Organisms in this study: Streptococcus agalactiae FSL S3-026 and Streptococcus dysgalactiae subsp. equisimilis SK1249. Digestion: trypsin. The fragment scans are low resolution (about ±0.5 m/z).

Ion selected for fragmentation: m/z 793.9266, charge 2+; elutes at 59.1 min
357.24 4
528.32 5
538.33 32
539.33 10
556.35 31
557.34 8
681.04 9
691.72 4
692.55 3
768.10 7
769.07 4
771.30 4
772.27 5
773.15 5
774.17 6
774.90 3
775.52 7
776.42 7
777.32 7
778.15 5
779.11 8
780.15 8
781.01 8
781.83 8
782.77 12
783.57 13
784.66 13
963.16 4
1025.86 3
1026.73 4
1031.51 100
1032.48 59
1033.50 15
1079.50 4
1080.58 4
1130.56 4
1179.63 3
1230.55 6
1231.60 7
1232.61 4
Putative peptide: LLETVPNSGDGFPLK
P(correct): 90%
Mods: none | Calculated monoisotopic mass: 1585.8352 Da | Explained intensity: 61% | Cleavages seen: 5 of 14 | Precursor neutral mass: 1585.839 Da | Residues the ladder does not order: P6-F12, P13-K15
Peak identities:
* 1031.51 = y10
* 1032.48 = y10 isotope
* 538.33 = b5-H2O
* 556.35 = b5
* 539.33 = b5-H2O isotope
* 681.04 = y13(2+)
* 557.34 = b5 isotope
* 1231.60 = y12
* 1230.55 = b12
* 528.32 = a5
* 357.24 = y3
* 1130.56 = y11
* 1232.61 = y12 isotope